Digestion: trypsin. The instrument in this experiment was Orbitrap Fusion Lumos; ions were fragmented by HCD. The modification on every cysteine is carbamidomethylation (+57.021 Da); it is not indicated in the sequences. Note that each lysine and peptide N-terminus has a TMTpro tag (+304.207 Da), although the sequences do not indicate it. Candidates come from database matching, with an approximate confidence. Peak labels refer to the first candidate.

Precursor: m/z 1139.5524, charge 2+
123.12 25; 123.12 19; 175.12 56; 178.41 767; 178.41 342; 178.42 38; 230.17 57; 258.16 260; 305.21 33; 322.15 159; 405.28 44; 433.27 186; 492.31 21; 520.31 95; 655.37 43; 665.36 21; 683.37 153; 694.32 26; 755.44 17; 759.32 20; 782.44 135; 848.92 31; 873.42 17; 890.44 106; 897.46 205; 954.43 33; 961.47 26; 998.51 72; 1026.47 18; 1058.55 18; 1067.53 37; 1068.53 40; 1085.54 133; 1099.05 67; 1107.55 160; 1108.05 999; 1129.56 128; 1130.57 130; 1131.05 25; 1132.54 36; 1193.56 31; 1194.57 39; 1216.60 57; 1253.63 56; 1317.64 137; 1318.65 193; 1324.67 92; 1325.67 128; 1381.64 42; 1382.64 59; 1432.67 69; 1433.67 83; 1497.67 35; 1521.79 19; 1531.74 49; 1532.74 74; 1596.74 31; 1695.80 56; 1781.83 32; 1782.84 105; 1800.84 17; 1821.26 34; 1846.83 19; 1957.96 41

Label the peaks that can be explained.
* 175.12 = y1
* 322.15 = y2
* 954.43 = y8
* 1193.56 = y11
* 1381.64 = y13
* 433.27 = b1
* 520.31 = b2
* 683.37 = b3
* 782.44 = b4
* 897.46 = b5
* 998.51 = b6
* 1085.54 = b7
* 1253.63 = b9
* 1324.67 = b10
* 258.16 = y2-CH4SO
* 694.32 = y6-CH4SO
* 890.44 = y8-CH4SO
* 961.47 = y9-CH4SO
* 1129.56 = y11-CH4SO
* 1216.60 = y12-CH4SO
* 1317.64 = y13-CH4SO
* 1432.67 = y14-CH4SO
* 1531.74 = y15-CH4SO
* 1781.83 = y17-CH4SO
* 665.36 = b3-H2O
* 1067.53 = b7-H2O
* 405.28 = a1
* 492.31 = a2
* 655.37 = a3
* 1107.55 = prec-CH4SO++
* 1131.05 = prec-NH3++
* 305.21 = intact tag
* 1068.53 = b7-H2O isotope
* 1130.57 = y11-CH4SO isotope
* 1194.57 = y11 isotope
* 1318.65 = y13-CH4SO isotope
* 1325.67 = b10 isotope
* 1382.64 = y13 isotope
* 1433.67 = y14-CH4SO isotope
* 1532.74 = y15-CH4SO isotope

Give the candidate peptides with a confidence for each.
{"QSYVDTSPAAPVSYADM[+15.9949]R": "high"}

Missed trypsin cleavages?
There are none.

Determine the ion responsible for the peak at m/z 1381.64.
m/z 1381.64, ion y13, the last 13 residues (TSPAAPVSYADMR), charge 1+.

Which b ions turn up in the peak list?
b1, b2, b3, b4, b5, b6, b7, b9 and b10.